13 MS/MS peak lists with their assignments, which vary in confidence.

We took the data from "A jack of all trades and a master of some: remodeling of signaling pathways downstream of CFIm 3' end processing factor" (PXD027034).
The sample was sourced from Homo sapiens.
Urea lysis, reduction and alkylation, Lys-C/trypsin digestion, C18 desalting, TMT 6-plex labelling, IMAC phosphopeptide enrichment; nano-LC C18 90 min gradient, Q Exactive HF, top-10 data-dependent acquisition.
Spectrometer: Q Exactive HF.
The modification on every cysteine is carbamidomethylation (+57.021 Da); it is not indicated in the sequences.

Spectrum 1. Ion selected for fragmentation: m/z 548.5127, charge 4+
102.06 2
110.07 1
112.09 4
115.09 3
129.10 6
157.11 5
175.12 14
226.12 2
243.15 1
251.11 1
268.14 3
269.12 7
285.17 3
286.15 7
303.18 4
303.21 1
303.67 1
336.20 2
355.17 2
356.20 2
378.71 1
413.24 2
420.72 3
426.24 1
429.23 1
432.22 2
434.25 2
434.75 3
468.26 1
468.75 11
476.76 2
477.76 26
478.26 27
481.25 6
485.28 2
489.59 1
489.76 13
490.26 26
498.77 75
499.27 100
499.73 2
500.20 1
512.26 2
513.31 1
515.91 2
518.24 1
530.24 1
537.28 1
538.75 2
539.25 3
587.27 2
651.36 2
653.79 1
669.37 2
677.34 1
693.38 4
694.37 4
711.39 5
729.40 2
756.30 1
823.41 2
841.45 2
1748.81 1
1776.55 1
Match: unknown

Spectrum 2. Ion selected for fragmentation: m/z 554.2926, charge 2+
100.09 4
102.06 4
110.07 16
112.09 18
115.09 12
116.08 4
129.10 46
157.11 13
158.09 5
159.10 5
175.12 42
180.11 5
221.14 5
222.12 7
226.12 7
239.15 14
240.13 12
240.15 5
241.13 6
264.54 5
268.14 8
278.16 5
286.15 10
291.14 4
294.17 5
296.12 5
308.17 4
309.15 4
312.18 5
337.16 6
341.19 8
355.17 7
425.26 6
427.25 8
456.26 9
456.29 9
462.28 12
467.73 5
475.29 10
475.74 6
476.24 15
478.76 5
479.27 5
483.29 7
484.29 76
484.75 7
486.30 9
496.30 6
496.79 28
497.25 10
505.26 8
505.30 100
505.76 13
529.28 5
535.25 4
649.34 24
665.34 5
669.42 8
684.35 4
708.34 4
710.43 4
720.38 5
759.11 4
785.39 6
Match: unassigned

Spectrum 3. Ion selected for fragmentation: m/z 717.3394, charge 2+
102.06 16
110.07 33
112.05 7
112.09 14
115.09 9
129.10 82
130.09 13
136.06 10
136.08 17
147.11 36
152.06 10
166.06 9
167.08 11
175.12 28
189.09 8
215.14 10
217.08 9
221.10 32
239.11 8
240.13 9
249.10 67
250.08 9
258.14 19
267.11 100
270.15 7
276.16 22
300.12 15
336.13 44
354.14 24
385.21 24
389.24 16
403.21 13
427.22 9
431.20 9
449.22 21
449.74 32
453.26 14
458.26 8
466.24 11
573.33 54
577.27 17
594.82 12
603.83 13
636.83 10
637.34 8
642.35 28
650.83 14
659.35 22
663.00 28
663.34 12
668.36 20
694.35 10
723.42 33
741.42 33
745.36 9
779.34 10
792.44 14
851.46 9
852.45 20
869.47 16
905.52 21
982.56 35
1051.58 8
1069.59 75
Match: EHSLQVS(+79.97)PSLEK 98%
Interpreted peaks:
* 102.06 = a1
* 110.07 = imm H
* 129.10 = y1-H2O
* 130.09 = y1-NH3
* 147.11 = y1
* 239.11 = a2
* 249.10 = b2-H2O
* 258.14 = y2-H2O
* 267.11 = b2
* 276.16 = y2
* 336.13 = b3-H2O
* 354.14 = b3
* 389.24 = y3
* 427.22 = PSLE internal
* 449.22 = b4-H2O
* 458.26 = y4-H2O
* 466.24 = HSLQ internal
* 573.33 = y5
* 577.27 = b5-H2O
* 603.83 = y11-H3PO4 2+
* 642.35 = y6-H3PO4
* 694.35 = b6
* 741.42 = y7-H3PO4
* 869.47 = y8-H3PO4
* 982.56 = y9-H3PO4
* 1069.59 = y10-H3PO4

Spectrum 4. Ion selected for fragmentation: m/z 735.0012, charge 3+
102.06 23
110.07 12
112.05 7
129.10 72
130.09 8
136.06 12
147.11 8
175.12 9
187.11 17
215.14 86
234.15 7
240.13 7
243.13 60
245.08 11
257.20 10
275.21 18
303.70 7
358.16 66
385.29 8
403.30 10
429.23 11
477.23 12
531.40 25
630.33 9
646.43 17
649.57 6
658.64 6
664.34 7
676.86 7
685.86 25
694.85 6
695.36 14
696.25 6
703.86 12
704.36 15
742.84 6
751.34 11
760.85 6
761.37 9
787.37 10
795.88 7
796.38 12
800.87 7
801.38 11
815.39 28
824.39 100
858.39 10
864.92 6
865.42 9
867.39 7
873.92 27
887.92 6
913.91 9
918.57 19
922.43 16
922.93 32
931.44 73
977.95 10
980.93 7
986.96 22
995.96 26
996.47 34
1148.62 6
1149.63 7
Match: unknown

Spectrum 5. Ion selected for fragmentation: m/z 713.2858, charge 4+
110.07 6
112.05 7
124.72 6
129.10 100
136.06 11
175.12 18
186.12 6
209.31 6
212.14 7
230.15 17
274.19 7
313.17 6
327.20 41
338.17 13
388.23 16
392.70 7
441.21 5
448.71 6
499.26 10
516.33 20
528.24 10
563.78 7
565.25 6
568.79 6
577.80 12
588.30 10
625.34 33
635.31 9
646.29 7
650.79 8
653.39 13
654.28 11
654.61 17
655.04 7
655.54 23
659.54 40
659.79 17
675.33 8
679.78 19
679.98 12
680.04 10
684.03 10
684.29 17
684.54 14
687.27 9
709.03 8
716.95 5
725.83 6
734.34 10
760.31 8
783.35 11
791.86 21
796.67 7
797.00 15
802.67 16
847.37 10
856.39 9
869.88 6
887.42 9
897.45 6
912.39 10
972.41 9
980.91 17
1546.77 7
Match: none found

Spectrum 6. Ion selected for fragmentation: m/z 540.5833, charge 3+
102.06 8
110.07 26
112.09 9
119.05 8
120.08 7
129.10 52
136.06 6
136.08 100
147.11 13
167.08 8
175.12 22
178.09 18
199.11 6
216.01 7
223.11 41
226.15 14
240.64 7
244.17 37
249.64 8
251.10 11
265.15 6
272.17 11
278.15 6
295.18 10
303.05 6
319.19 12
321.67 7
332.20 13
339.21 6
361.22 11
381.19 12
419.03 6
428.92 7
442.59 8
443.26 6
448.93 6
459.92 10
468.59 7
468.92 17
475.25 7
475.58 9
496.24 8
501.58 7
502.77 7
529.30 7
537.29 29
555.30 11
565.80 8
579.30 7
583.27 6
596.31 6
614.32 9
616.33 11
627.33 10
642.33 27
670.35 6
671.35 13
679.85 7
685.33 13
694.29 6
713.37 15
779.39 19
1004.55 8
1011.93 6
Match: YSPTS(+79.97)PKYSPTSPK 98%
Interpreted peaks:
* 129.10 = y1-H2O
* 136.08 = imm Y
* 147.11 = y1
* 223.11 = a2
* 226.15 = y2-H2O
* 244.17 = y2
* 251.10 = b2
* 265.15 = y5 2+
* 502.77 = y9 2+
* 529.30 = y5
* 537.29 = y10-H3PO4 2+
* 616.33 = y6
* 679.85 = y13-H3PO4 2+
* 685.33 = y12 2+
* 779.39 = y7
* 1004.55 = y9

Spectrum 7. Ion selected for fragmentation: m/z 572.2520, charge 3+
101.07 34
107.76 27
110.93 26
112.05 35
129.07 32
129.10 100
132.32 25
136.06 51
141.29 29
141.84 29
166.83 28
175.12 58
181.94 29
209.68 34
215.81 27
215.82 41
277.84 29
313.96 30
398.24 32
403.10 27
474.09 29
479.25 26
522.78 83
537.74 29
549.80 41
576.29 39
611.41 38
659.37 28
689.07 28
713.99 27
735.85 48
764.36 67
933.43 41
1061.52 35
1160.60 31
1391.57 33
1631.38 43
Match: unknown

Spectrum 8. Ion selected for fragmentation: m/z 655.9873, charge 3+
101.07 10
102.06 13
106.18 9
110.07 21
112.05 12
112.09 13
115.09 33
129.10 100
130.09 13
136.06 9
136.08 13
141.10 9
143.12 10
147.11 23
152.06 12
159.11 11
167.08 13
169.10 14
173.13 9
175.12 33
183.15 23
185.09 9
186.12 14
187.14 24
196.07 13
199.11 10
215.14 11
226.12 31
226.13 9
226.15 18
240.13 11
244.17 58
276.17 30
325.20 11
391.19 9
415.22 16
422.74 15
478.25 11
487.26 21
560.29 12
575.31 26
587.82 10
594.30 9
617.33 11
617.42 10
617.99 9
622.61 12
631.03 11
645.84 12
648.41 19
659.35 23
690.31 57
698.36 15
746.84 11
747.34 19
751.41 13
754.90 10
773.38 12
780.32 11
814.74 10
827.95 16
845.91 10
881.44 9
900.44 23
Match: not identified

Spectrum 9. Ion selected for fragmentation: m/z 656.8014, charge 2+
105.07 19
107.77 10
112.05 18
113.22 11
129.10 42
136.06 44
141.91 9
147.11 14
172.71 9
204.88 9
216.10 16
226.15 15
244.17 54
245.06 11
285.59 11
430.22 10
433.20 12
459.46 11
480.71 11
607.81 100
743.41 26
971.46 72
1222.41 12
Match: not identified

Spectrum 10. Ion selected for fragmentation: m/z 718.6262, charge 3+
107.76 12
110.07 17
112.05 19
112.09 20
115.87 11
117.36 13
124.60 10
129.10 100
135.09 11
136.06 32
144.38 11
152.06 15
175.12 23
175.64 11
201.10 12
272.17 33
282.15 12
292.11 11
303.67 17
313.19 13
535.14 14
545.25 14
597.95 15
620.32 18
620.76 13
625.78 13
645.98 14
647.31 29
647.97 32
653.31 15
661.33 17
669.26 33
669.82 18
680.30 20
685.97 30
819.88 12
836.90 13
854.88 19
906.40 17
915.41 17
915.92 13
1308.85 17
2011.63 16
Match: unassigned

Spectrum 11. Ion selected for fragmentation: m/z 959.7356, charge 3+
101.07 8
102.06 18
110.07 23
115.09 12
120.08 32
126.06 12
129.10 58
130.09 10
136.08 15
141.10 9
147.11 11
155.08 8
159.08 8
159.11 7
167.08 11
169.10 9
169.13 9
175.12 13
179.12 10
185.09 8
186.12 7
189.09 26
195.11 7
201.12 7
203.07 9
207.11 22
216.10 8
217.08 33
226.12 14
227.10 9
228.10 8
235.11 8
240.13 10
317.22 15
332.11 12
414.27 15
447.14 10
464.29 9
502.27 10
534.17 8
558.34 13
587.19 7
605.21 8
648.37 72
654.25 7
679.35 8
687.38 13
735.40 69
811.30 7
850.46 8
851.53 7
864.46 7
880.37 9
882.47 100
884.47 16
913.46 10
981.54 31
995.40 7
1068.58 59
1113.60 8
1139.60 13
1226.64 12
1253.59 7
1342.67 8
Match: unassigned

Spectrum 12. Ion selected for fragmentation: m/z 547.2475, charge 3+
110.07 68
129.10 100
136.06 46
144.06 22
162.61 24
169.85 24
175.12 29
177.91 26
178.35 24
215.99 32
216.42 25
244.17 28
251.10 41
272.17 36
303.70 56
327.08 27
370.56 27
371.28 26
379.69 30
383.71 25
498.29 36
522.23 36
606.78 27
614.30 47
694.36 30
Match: unassigned

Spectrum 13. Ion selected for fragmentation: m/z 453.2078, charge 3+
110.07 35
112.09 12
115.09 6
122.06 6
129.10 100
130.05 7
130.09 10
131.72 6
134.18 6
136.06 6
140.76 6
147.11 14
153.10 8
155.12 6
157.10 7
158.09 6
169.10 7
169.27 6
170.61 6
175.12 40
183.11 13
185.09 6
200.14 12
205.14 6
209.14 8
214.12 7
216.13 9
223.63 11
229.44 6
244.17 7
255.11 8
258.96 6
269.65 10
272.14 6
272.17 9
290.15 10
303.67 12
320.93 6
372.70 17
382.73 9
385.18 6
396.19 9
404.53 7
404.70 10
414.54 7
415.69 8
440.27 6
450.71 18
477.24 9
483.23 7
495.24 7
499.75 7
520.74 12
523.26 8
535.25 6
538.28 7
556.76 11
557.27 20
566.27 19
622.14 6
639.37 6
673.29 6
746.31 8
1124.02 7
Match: unknown